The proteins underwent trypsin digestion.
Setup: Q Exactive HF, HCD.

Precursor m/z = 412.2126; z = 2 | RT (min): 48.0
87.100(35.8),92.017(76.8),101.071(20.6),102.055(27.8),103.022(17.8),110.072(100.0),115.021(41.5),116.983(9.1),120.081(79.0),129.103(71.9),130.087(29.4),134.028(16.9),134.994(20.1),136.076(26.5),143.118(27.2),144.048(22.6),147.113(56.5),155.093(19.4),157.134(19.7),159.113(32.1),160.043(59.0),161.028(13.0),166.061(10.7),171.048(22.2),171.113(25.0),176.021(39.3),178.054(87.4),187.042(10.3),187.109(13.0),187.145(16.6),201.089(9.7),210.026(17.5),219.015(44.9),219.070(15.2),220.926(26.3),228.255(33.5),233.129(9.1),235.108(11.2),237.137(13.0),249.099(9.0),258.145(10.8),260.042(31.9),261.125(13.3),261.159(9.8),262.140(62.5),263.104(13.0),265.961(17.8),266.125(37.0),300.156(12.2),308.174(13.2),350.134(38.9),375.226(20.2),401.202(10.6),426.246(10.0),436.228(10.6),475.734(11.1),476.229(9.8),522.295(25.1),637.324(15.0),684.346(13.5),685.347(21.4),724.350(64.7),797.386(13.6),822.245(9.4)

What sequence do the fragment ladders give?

A precursor at m/z 412.2126 with charge 2+ means a neutral mass of 822.411 Da.

Here is the y series, read from the C-terminus and starting from water plus a proton (19.018):
y1 147.113: +128.095 = K
y2 262.140: +115.027 = D
y3 375.226: +113.086 = L/I
y4 522.295: +147.069 = F
y5 637.324: +115.029 = D
y6 724.350: +87.026 = S
Between the last y ion and the whole peptide (MH+): 99.07 = V

The sequence assigned to this spectrum is VSDFLDK, and its computed mass is 822.412 Da. The ladders do not distinguish L from I.

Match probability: 99%
Ions assigned:
m/z 147.113: y1
m/z 262.140: y2
m/z 375.226: y3
m/z 522.295: y4
m/z 637.324: y5
m/z 724.350: y6
m/z 187.109: b2
m/z 129.103: y1-18
m/z 130.087: y1-17
m/z 159.113: a2
m/z 350.134: int SDF
m/z 120.081: immonium F